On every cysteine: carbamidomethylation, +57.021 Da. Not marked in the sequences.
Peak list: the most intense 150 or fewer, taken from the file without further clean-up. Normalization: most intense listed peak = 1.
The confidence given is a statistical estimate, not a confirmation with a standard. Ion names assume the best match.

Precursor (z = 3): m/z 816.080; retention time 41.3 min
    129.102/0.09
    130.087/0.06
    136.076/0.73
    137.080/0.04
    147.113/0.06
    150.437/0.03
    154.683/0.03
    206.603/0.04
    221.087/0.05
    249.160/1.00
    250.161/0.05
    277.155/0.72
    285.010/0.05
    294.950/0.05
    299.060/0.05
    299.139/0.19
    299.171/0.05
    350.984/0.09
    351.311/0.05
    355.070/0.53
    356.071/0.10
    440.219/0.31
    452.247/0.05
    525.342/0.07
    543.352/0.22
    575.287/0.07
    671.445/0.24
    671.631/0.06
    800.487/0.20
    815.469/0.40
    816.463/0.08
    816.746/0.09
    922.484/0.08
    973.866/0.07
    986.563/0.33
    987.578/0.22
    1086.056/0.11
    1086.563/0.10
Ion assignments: 147.113: y1; 543.352: y5; 671.445: y6; 800.487: y7; 986.563: y8; 922.484: y16++; 277.155: b2; 440.219: b3; 129.102: y1-H2O; 130.087: y1-NH3; 525.342: y5-H2O; 249.160: a2; 136.076: immonium Y; 137.080: immonium Y isotope; 250.161: a2 isotope
Putative peptide: IYYYNADDKQSVWEKPSVLK (90%)
PTMs: none
Elemental formula: C114H168N26O34
Matched intensity: 62%
Protein: Pre-mRNA-processing factor 40 homolog B (PRPF40B, Q6NWY9)
Protein positions: 108-127
Precursor neutral mass: 2445.218 Da
Order not shown by the fragments: I1-Y2, N5-V12, P16-L19

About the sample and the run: The material is from Homo sapiens. Protease: trypsin. Peptides were fragmented with HCD.